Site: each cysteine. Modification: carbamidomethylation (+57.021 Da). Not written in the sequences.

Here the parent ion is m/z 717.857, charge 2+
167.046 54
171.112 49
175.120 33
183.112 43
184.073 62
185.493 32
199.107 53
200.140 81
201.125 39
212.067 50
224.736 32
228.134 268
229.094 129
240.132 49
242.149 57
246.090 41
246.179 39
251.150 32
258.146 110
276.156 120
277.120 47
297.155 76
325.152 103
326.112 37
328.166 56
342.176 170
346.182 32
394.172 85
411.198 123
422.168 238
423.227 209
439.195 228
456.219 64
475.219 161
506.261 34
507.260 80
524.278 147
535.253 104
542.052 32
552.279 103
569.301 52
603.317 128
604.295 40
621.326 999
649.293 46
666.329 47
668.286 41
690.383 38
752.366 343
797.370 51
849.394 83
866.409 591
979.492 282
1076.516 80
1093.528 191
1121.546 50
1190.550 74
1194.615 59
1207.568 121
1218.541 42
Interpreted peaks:
- 171.112: internal-GL
- 199.107: internal-PT
- 200.140: a3
- 228.134: b3
- 229.094: internal-NN
- 246.090: internal-NM
- 258.146: y2-H2O
- 276.156: y2
- 277.120: internal-FE
- 325.152: b4-NH3
- 342.176: b4
- 423.227: y3
- 439.195: b5-NH3
- 456.219: b5
- 475.219: internal-PTFE
- 506.261: y4-H2O
- 524.278: y4
- 552.279: b6-NH3
- 569.301: b6
- 603.317: y5-H2O
- 604.295: y10^2+
- 621.326: y5
- 666.329: b7-NH3
- 752.366: y6
- 797.370: b8-NH3
- 849.394: y7-NH3
- 866.409: y7
- 979.492: y8
- 1076.516: y9-NH3
- 1093.528: y9
- 1190.550: y10-NH3
- 1207.568: y10
Ranking:
1. GGLNNLNMPTFEK, probability 99%
Monoisotopic mass: 1433.6973 Da | Matched intensity: 76% | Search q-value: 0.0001 | Measured neutral mass: 1433.699 Da | Order not shown by the fragments: G1-L3, E12-K13

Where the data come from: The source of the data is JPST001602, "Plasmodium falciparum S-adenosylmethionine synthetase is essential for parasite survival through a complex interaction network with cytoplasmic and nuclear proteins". The study characterises S-adenosylmethionine synthetase (PfSAMS) of Plasmodium falciparum with a conditional knockdown and proximity-dependent biotin identification (BioID). Parasite lines expressing PfSAMS fused to GFP-BirA were biotin-labelled, and biotinylated proteins from schizonts or gametocytes were enriched on streptavidin and compared with controls to define the PfSAMS interaction network. Biotin labelling (50 µM); streptavidin bead enrichment; SP3 tryptic digestion; nanoLC on HSS-T3 C18 with a 40-min gradient; Orbitrap Exploris 480 positive-mode DDA Top10; label-free quantification in MaxQuant; three technical replicates. Cleavage enzyme: trypsin. The data were collected using HCD fragmentation.